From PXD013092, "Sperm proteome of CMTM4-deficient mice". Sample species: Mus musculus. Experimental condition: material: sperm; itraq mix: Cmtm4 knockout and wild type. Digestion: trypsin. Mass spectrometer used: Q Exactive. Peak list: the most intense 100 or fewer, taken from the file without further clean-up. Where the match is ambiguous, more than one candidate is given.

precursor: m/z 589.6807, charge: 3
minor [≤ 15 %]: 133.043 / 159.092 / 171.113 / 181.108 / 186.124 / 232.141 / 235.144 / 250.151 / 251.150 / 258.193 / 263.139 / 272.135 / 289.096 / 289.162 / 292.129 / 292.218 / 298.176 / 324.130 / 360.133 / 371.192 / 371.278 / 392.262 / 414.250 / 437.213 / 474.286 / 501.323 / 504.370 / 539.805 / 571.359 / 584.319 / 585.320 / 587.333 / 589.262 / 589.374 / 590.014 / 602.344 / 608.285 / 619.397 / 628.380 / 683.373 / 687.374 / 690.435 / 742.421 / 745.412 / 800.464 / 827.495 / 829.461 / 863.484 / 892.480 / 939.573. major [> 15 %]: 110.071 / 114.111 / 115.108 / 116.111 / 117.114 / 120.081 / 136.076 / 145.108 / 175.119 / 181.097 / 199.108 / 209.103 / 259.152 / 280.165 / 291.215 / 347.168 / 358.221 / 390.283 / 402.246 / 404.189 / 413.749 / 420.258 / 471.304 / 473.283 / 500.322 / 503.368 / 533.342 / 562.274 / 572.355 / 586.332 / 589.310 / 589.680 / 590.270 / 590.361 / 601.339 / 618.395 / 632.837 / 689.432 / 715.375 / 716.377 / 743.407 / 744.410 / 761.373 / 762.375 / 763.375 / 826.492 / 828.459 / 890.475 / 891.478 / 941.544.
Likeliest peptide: [iTRAQ4plex]-NVLDELLHADLVK[iTRAQ4plex]
Confidence: 99%
Other possibilities: none
Modified residues: an iTRAQ 4-plex tag on the N-terminus and an iTRAQ 4-plex tag on K13
Elemental formula: C74[13C]6H135N19[15N]2O23
Monoisotopic mass: 1766.0182 Da
Matched intensity: 53%
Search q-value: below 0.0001
Protein: EF-hand domain-containing family member B (Efhb, Q8CDU5)
Observed mass: 1766.020 Da
Residues whose order the peaks leave open: none
Peaks accounted for: imm(H) 110.071, tag reporter 114.111, tag reporter 115.108, tag reporter 116.111, tag reporter 117.114, cleaved tag 145.108, internal HA-CO 181.108, internal HA 209.103, internal LH 251.150, b1 259.152, y1 291.215, y1 13C 292.218, internal HAD 324.130, b2 358.221, y2 390.283, y6^2 413.749, y6^2 13C 414.250, internal LHAD 437.213, b3 471.304, y3 503.368, y3 13C 504.370, b8^2 539.805, b4 586.332, b4 13C 587.333, precursor^3 589.680, precursor^3 13C 590.014, y4 618.395, y4 13C 619.397, b10^2 632.837, y5 689.432, y5 13C 690.435, b5 715.375, b5 13C 716.377, a6 800.464, y6 826.492, y6 13C 827.495, b6 828.459, b6 13C 829.461, y7 939.573, b7 941.544